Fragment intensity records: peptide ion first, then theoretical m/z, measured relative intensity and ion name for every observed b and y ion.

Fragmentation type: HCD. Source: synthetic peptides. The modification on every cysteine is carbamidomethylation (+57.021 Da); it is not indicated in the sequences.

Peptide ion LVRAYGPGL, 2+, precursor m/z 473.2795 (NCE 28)
[132.102, 14] "y1"
[189.123, 2] "y2"
[213.160, 5] "b2"
[286.176, 31] "y3"
[330.695, 2] "b6^2"
[343.198, 14] "y4"
[369.261, 5] "b3"
[379.221, 3] "b7^2"
[407.732, 4] "b8^2"
[440.298, 5] "b4"
[506.261, 1] "y5"
[577.298, 1] "y6"
[603.361, 24] "b5"
[660.383, 100] "b6"
[733.399, 30] "y7"
[814.457, 56] "b8"
[832.468, 12] "y8"

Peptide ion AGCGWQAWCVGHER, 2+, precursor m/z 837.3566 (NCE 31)
[129.066, 1] "b2"
[175.119, 17] "y1"
[289.096, 13] "b3"
[304.162, 15] "y2"
[346.118, 10] "b4"
[441.220, 10] "y3"
[498.242, 54] "y4"
[532.197, 25] "b5"
[571.762, 2] "y9^2"
[597.310, 24] "y5"
[660.256, 15] "b6"
[664.801, 10] "y10^2"
[693.312, 11] "y11^2"
[731.293, 16] "b7"
[757.341, 67] "y6"
[801.838, 11] "y13^2"
[917.372, 8] "b8"
[943.420, 81] "y7"
[1014.457, 100] "y8"
[1077.403, 2] "b9"
[1142.516, 72] "y9"
[1176.471, 3] "b10"
[1328.595, 11] "y10"
[1370.552, 2] "b12"
[1385.617, 15] "y11"
[1499.594, 3] "b13"

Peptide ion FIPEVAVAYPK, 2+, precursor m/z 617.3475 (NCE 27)
[147.113, 1] "y1"
[244.166, 4] "y2"
[261.160, 6] "b2"
[407.229, 2] "y3"
[478.266, 3] "y4"
[487.271, 100] "y9^2"
[543.813, 1] "y10^2"
[577.334, 2] "y5"
[648.372, 5] "y6"
[747.440, 10] "y7"
[876.483, 4] "y8"
[973.535, 35] "y9"